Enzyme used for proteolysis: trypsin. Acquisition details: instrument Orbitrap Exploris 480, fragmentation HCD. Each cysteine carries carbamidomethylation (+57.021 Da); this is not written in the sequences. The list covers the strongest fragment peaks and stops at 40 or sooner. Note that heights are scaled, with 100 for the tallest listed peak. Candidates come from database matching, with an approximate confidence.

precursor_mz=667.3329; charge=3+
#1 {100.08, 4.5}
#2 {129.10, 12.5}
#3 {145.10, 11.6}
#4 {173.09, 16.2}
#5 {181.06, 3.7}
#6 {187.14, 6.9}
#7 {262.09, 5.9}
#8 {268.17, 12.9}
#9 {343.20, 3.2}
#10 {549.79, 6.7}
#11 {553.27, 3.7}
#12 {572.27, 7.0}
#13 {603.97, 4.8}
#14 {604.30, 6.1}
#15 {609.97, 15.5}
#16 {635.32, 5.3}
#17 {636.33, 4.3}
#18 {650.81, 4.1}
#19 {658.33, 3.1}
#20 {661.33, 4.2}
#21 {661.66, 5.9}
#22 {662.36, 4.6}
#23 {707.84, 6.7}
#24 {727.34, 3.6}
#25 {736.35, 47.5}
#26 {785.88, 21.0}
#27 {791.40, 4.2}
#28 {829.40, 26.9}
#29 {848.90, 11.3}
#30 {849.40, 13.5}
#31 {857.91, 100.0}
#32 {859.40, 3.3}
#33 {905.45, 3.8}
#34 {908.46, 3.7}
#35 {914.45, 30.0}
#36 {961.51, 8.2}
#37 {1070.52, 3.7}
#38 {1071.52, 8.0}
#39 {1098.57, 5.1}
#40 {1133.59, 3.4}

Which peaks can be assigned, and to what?
ion	m/z
a2+	145.10
b2+	173.09
b3-H2O+	268.17
b4+	343.20
y11++	549.79
y18+++	572.27
y19+++	609.97
y13++	650.81
prec-H2O+++	661.33
prec-NH3+++	661.66
y7+	662.36
y14++	707.84
y15-H2O++	727.34
y15++	736.35
y16++	785.88
y8+	791.40
y17++	829.40
y18-H2O++	848.90
b18++	849.40
y18++	857.91
y19-H2O++	905.45
y19++	914.45
y10+	961.51
y11+	1098.57

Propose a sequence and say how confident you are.
ATIGSVGNSDHGLESSGKAGR [99%]